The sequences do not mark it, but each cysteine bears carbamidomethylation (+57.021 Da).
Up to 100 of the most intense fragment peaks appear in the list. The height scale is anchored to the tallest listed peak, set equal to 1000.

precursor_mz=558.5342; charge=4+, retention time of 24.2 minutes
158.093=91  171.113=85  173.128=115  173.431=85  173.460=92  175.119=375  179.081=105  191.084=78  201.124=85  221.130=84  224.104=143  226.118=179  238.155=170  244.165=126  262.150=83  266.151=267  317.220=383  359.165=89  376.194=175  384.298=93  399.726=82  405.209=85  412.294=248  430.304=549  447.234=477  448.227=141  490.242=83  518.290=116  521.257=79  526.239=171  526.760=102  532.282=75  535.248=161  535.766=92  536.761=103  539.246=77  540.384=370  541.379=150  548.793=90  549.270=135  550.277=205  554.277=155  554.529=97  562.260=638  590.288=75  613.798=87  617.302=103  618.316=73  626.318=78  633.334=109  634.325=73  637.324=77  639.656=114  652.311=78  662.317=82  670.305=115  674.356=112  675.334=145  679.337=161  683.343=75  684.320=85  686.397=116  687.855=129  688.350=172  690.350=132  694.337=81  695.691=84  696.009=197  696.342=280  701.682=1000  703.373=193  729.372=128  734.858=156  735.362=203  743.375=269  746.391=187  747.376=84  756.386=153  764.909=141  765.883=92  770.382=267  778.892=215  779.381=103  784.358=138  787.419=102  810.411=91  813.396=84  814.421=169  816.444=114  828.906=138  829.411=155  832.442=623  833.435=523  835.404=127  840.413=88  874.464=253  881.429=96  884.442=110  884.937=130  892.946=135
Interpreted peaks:
- 175.119: y1
- 262.150: y2
- 376.194: y3
- 447.234: y4
- 562.260: y5
- 675.334: y6
- 746.391: y7
- 637.324: y11 2+
- 687.855: y12 2+
- 639.656: y16 3+
- 701.682: y17 3+
- 158.093: b2 2+
- 729.372: b5
- 743.375: b11 2+
- 778.892: b12 2+
- 892.946: b14 2+
- 359.165: y3-NH3
- 679.337: y12-NH3 2+
- 840.413: b6-NH3
- 535.248: b8-H2O 2+
- 613.798: b9-NH3 2+
- 734.858: b11-NH3 2+
- 770.382: b12-NH3 2+
- 884.442: b14-NH3 2+
- 554.277: p-NH3 4+
- 554.529: p-NH3 4+ iso1
- 735.362: b11-NH3 2+ iso1
- 884.937: b14-NH3 2+ iso1
Call: KWREEQTERLEALDANSR (very strong)
Elemental formula: C93H151N31O33 | Explained intensity: 36% | Bonds covered: 12 of 17 | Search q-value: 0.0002 | Protein match: Clathrin light chain A (Clta, O08585) | Stretches of unproven order: R3-E5, E8-E11

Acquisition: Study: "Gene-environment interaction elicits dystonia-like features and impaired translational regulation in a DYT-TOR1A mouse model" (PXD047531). The sample comes from Mus musculus. Tissue lysed in RIPA buffer, acetone precipitated, reduced and alkylated, separated by SDS-PAGE, each lane cut into 15 slices and digested in-gel with trypsin; nanoLC-MS/MS on Orbitrap Fusion, 30 min C18 gradient, HCD, data-dependent label-free acquisition. Experimental condition: material: cerebral cortex; treatment: naive (no nerve injury); fraction: 5. Proteins were proteolysed with trypsin. How were the spectra acquired? On Orbitrap Fusion, using HCD.